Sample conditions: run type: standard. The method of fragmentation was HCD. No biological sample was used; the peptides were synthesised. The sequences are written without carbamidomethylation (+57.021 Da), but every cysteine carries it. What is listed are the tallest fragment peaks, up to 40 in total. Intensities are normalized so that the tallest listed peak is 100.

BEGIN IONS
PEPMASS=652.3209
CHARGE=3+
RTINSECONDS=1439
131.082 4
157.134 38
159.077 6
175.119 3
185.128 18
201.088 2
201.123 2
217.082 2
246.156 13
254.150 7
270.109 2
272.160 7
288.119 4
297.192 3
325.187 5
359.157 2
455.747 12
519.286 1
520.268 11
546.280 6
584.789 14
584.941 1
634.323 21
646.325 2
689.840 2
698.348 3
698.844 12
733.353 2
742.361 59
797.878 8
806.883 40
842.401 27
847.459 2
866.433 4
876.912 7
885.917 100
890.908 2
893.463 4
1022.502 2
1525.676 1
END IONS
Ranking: {"ALSAESEVEEPARGPGEAR": 0.99}
Modified residues: none | Precursor mass error: +0.9 ppm | Cleavages seen: 11 of 18 | Precursor neutral mass: 1953.941 Da
Assignments: SA-CO internal at 131.08 | a2 at 157.13 | SA internal at 159.08 | y1 at 175.12 | b2 at 185.13 | AE internal at 201.09 | LS internal at 201.12 | ES internal at 217.08 | y2 at 246.16 | b3-H2O at 254.15 | SAE-H2O internal at 270.11 | b3 at 272.16 | SAE internal at 288.12 | b4-H2O at 325.19 | y9++ at 455.75 | y10++ at 520.27 | y11++ at 584.79 | y12++ at 634.32 | y13-H2O++ at 689.84 | y13++ at 698.84 | y14-H2O++ at 733.35 | y14++ at 742.36 | y15-H2O++ at 797.88 | y15++ at 806.88 | y16++ at 842.40 | y17-H2O++ at 876.91 | y17++ at 885.92 | y9-NH3 at 893.46 | y10-NH3 at 1022.50